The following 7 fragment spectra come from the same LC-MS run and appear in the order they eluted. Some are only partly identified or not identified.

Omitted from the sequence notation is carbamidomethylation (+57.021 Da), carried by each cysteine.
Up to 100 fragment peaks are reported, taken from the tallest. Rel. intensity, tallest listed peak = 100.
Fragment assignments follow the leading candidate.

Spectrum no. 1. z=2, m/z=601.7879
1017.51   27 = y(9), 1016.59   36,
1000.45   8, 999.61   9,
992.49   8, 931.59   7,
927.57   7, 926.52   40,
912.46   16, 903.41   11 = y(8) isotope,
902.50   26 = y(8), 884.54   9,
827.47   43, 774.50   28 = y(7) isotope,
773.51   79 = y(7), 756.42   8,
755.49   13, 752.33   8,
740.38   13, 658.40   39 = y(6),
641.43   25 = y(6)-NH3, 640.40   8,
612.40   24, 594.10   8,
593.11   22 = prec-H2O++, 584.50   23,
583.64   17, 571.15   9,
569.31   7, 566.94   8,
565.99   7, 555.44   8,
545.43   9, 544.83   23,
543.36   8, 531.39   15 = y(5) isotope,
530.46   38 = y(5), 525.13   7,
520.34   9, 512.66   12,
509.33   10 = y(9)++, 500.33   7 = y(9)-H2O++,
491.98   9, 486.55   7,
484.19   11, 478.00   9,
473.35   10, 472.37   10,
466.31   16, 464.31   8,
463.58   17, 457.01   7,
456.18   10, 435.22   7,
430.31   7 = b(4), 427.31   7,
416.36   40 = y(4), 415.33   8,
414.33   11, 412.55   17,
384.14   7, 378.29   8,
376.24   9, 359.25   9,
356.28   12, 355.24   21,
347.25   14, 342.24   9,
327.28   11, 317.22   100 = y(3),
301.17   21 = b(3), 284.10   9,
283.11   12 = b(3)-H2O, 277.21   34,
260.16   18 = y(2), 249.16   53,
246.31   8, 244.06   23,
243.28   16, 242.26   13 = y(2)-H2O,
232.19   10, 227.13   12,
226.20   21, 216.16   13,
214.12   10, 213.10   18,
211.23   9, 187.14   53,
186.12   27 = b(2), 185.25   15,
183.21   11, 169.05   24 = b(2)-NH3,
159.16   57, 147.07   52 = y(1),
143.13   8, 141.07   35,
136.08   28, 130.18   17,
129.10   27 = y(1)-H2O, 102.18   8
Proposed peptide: GQN(deam)EDQNVGIK
Posterior probability: 95%
Alternative assignments: GQ(deam)NEDQNVGIK (5%)
These differ only in where the modification sits.
Modified residues: deamidation on N3 | Intensity explained: 37% | Cleavages seen: 9 of 10

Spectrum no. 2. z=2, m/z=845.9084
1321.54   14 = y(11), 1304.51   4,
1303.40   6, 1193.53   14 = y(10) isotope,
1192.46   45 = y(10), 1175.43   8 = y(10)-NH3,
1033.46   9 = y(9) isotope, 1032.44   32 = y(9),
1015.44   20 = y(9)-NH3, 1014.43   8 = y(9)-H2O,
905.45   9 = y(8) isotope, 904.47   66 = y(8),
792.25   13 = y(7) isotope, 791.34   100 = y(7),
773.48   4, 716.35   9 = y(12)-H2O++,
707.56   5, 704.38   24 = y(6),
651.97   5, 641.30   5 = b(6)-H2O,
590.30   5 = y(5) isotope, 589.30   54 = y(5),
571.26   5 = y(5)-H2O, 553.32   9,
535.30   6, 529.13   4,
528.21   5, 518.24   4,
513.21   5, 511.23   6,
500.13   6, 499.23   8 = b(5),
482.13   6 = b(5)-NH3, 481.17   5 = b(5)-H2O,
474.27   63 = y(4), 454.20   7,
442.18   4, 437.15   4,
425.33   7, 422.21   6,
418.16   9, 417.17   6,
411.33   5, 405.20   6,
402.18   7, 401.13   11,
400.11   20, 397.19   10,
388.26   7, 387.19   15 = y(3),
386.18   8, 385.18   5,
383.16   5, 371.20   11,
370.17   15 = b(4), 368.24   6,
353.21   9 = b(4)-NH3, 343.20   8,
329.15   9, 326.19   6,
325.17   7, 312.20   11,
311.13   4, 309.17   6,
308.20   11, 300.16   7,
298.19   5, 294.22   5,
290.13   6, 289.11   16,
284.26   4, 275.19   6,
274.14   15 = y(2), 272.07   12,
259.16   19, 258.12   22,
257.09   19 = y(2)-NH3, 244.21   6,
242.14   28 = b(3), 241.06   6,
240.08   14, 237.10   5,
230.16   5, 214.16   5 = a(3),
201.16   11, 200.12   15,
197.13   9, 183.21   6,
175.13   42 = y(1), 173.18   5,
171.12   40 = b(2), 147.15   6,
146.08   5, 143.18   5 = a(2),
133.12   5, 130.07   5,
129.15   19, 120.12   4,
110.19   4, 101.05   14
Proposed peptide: LGAQQ(deam)CQLSDDSLVR
Posterior probability: 95%
Modified residues: deamidation on Q5 | Intensity explained: 58% | Cleavages seen: 13 of 14 | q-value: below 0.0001

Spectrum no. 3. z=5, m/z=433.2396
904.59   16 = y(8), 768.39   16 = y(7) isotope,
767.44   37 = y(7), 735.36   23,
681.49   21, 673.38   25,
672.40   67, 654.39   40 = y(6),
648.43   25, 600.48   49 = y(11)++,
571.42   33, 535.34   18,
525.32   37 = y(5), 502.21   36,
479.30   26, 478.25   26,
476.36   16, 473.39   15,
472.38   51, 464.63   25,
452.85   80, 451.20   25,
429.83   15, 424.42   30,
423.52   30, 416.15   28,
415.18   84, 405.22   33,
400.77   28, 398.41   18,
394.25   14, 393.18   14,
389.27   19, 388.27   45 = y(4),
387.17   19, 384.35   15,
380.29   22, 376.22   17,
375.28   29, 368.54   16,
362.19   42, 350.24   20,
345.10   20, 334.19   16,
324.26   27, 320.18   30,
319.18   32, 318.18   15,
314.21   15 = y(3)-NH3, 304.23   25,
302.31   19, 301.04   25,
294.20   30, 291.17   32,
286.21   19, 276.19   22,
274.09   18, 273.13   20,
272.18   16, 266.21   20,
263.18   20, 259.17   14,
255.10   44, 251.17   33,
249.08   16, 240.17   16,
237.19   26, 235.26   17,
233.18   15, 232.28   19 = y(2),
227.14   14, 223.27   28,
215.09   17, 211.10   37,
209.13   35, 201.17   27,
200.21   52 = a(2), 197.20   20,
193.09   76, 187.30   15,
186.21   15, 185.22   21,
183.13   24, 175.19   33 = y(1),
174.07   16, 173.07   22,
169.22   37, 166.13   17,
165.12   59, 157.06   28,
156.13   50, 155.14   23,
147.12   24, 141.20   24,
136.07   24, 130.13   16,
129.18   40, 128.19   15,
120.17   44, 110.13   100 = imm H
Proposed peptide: NLAELHVGQPVVHLEHGVGR with an M+1 precursor
Posterior probability: 99%
Modified residues: none | Intensity explained: 16% | Cleavages seen: 8 of 19 | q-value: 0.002

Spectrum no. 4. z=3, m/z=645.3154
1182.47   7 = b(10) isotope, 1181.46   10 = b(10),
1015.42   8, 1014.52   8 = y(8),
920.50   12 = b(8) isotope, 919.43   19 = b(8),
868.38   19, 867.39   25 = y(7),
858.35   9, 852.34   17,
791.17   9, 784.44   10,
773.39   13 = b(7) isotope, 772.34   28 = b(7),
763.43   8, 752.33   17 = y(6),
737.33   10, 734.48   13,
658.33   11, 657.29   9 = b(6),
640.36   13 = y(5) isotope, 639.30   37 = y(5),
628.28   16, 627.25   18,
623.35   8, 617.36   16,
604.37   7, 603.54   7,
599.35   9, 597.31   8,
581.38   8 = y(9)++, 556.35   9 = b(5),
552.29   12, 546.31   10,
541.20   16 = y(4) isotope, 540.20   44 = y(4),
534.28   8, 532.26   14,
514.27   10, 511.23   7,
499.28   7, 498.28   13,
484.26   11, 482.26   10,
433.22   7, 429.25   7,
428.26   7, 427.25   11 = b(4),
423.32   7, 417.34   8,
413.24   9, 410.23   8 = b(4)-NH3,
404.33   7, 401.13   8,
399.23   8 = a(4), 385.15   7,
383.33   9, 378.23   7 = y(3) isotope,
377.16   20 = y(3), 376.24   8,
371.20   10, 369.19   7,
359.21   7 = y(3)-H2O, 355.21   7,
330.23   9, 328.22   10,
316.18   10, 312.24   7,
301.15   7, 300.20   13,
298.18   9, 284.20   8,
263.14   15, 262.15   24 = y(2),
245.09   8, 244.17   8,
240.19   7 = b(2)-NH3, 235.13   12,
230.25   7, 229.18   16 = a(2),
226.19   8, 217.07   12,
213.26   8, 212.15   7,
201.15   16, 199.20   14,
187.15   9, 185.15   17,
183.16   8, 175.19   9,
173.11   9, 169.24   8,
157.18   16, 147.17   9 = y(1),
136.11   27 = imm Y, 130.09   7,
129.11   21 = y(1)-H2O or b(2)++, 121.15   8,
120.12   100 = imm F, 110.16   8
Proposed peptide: KQGIETDFFDLVYDDK with an M+1 precursor
Posterior probability: 99%
Modified residues: none | Intensity explained: 44% | Cleavages seen: 12 of 15 | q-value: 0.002

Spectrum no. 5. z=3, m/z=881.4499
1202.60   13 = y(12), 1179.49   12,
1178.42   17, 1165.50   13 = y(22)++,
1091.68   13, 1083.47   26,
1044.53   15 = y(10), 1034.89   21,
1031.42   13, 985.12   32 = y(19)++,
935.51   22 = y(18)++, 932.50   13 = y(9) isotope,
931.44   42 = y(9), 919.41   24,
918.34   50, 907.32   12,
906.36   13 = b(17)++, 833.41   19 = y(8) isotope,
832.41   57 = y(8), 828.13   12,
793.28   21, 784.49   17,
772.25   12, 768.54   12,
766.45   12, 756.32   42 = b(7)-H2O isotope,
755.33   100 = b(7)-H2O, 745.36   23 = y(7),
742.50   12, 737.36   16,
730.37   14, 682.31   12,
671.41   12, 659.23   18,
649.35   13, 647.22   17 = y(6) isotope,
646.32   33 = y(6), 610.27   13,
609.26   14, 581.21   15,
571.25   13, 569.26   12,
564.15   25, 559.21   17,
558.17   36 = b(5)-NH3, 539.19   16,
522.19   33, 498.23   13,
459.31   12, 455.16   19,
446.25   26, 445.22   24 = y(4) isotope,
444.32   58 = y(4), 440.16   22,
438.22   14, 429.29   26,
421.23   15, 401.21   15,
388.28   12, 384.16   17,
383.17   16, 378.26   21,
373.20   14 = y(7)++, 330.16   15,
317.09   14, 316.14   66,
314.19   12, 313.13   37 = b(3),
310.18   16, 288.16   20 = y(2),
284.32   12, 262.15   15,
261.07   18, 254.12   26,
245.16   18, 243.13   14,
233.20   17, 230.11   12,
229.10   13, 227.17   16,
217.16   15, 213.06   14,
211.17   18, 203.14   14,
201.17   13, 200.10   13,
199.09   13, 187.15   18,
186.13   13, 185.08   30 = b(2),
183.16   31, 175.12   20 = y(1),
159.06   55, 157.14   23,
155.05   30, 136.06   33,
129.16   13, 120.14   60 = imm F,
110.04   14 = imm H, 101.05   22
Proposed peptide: IAQFN(deam)VVSEAHNEGTIVSVSDGVIR
Posterior probability: 40%
Alternative assignments: IAQFNVVSEAHN(deam)EGTIVSVSDGVIR (30%); IAQ(deam)FNVVSEAHNEGTIVSVSDGVIR (15%)
These differ only in where the modification sits.

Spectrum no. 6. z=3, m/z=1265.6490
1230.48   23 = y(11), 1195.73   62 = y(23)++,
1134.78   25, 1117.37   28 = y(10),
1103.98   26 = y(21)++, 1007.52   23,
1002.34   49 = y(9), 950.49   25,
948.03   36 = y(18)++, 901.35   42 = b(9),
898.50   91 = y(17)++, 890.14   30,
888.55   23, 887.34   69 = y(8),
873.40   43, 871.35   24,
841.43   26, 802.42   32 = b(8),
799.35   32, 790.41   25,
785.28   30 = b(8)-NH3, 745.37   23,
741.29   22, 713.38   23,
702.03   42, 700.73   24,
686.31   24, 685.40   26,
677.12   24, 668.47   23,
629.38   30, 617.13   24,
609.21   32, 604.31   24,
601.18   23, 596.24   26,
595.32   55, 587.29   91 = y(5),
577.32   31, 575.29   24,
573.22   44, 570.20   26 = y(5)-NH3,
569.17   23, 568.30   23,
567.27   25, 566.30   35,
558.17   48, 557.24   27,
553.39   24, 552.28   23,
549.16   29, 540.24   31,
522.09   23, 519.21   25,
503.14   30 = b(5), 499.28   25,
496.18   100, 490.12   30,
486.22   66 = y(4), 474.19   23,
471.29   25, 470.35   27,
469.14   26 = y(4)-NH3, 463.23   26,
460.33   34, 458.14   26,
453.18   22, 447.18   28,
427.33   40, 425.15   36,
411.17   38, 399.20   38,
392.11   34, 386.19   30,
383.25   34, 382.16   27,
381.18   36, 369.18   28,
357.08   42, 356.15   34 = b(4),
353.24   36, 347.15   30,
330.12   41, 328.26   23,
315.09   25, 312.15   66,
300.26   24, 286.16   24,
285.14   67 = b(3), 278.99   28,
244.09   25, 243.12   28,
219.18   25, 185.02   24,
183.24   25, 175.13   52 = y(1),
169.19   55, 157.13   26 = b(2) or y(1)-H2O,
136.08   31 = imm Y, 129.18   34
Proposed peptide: GVQAM(ox)LDAVIDYLPSPVDVPAINGILDDGKDTPAE(me)R
Posterior probability: 85%
Modified residues: oxidation on M5 and methylation on E35 | Intensity explained: 28% | Cleavages seen: 16 of 35 | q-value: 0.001

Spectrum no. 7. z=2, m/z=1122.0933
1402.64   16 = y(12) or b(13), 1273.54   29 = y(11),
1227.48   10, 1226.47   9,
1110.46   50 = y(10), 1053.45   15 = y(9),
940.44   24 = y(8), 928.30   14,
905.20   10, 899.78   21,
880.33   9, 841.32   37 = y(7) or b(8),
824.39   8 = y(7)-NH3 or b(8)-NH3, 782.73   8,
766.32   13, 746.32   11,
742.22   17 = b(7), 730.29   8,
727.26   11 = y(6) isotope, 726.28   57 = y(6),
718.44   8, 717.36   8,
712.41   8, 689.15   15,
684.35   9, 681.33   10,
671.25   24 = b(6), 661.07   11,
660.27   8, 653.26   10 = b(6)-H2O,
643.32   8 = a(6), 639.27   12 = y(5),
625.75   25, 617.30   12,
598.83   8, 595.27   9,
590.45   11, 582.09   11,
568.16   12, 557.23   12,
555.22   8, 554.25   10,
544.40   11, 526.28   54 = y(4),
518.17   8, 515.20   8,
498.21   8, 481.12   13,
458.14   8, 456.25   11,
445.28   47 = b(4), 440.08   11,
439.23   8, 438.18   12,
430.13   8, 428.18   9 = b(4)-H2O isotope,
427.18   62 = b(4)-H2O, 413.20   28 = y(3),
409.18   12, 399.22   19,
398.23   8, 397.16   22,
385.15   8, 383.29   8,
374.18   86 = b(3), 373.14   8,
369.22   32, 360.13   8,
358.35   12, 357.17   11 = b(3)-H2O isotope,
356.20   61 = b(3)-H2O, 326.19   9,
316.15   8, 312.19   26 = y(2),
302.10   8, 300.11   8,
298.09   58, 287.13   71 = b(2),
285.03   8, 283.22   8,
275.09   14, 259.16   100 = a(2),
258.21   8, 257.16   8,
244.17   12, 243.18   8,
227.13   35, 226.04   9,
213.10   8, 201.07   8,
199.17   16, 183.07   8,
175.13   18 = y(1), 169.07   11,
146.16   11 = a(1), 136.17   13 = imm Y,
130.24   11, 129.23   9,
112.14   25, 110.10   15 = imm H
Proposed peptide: (+26)-FLSAPEAVEYGLVDSILTHR
Posterior probability: 90%
Modified residues: an acetaldehyde adduct on the N-terminus | Intensity explained: 52% | Cleavages seen: 15 of 19 | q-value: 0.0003

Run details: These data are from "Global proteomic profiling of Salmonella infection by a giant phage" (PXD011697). The origin of the sample is Salmonella phage SPN3US. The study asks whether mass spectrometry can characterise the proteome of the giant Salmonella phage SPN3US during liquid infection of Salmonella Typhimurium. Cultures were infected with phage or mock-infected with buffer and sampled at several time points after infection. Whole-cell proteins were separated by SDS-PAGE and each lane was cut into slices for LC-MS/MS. Sample details: material: cells; medium: M9CA medium with glucose. Peptides were produced with trypsin as the protease. Which instrument? Orbitrap Fusion Lumos. Fragment masses are of low resolution, good to about 0.5 m/z.